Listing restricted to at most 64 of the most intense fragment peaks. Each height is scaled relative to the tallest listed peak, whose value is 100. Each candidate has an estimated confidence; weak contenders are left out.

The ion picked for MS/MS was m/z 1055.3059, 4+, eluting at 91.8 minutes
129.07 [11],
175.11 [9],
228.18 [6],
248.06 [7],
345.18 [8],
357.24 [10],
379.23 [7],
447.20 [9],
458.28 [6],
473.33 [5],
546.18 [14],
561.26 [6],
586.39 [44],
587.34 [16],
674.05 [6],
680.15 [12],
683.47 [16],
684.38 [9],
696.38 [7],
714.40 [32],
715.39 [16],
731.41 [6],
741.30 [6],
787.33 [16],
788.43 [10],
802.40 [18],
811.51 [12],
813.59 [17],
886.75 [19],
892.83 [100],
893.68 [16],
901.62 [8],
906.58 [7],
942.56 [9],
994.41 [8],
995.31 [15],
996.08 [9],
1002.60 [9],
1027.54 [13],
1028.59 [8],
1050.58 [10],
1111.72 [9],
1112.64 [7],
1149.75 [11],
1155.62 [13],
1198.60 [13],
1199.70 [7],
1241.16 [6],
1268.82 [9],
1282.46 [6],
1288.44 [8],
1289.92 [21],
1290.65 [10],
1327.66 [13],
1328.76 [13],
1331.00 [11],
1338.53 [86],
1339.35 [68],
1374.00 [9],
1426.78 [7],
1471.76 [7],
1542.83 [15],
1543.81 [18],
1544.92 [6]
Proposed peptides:
  INELTGIKESDTGLAPPALWDLAADKQTLQSEQPLQVAR isolated at M+1 | low, 50%
  INELTGIKESDTGLAPPALWDLAADKQ(deam)TLQSEQPLQVAR | very low, 30%
  anything else | very low, 20%
Neutral mass: 4217.194 Da (M+1 peak)
Fragment ions for the first candidate: 175.11 (y1), 345.18 (y3), 473.33 (y4), 586.39 (y5), 683.47 (y6), 811.51 (y7), 1027.54 (y9), 1155.62 (y10), 1268.82 (y11), 813.59 (y14++), 906.58 (y16++), 1241.16 (y22++), 1289.92 (y23++), 1338.53 (y24++), 892.83 (y24+++), 1374.00 (y25++), 1331.00 (y37+++), 357.24 (b3), 741.30 (b7), 680.15 (b13++), 1471.76 (b14), 1542.83 (b15), 1111.72 (b21++), 1050.58 (parent-H2O++++), 587.34 (y5 isotope), 684.38 (y6 isotope), 1028.59 (y9 isotope), 1543.81 (b15 isotope)

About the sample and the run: Sample: Homo sapiens. Sample conditions: strain: HEK; material: cell lysate; extract: GFP-Trap immunoprecipitation, on-bead trypsin/LysC digest; time: 2 days after transfection. Proteins were cut into peptides with trypsin. Precursors were fragmented using HCD; instrument: Orbitrap Fusion. MS2 resolution: low (0.5 m/z tolerance).